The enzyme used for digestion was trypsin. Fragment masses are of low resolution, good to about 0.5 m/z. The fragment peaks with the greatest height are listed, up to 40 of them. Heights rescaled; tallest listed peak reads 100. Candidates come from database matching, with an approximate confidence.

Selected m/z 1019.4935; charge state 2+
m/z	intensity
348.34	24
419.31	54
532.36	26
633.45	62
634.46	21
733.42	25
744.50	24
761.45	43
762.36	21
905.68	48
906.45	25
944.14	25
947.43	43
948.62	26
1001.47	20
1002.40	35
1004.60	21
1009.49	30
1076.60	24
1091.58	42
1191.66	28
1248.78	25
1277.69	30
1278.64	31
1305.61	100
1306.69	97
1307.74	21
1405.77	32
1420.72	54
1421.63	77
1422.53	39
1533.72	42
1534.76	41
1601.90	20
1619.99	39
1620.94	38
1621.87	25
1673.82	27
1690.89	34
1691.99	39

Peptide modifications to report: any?
Modifications to report: none.

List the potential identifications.
VEYILDGGDEWQTLASNK (0.99)

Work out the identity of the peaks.
  348.34 y3
  419.31 y4
  532.36 y5
  633.45 y6
  761.45 y7
  947.43 y8
  1076.60 y9
  1191.66 y10
  1248.78 y11
  1305.61 y12
  1420.72 y13
  1533.72 y14
  905.68 y16 2+
  733.42 b6
  1091.58 b10
  1277.69 b11
  1405.77 b12
  1690.89 b15
  744.50 y7-NH3
  1601.90 b14-H2O
  1673.82 b15-NH3
  634.46 y6 isotope
  762.36 y7 isotope
  948.62 y8 isotope
  1306.69 y12 isotope
  1534.76 y14 isotope
  1691.99 b15 isotope

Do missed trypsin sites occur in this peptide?
Count: 0.

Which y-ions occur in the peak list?
y3, y4, y5, y6, y7, y8, y9, y10, y11, y12, y13, y14 and y16.

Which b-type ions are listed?
b6, b10, b11, b12 and b15.

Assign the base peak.
m/z 1305.61, ion y12, the last 12 residues (GGDEWQTLASNK), charge 1+.